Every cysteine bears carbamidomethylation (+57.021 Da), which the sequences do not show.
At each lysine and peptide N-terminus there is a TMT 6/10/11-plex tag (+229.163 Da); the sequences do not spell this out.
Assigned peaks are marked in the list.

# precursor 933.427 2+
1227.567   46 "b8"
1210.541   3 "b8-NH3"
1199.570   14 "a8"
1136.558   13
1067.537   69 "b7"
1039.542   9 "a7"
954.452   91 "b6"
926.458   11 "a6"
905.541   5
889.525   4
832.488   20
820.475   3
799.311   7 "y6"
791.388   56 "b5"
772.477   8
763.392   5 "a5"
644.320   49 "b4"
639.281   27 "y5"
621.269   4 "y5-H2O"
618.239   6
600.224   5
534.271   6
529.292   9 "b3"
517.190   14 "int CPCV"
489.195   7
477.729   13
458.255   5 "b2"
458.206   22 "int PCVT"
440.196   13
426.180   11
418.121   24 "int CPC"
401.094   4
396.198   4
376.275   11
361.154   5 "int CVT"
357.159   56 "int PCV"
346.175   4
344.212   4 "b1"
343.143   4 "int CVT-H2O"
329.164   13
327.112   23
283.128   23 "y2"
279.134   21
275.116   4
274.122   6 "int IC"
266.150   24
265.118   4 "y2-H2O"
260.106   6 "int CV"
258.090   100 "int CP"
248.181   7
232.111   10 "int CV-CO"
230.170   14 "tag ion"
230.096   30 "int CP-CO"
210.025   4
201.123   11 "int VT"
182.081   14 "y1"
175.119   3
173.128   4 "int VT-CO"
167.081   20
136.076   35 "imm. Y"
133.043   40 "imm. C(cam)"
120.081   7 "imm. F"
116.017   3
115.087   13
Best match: NNADFYICPCVTY
Assignment confidence: 99%
Elemental formula: C80[13C]4H121N18[15N]O25S2 | Calculated mass: 1864.8327 Da | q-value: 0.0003 | Source protein: Uncharacterized protein (DQK91_12080, A0A6P1ZIC1) | Residues: 62-74 | Species: Oceanidesulfovibrio marinus | Measured neutral mass: 1864.839 Da | Termini: one end was not made by the enzyme | Order not shown by the fragments: P9-V11

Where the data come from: Organism(s): Oceanidesulfovibrio marinus. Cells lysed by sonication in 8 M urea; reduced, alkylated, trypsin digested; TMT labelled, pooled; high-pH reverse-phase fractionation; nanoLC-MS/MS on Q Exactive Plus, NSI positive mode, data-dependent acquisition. Conditions of this sample: run type: fraction series; strain: CS1; material: cells. Digested with trypsin. Instrument = Q Exactive Plus; fragmentation = HCD.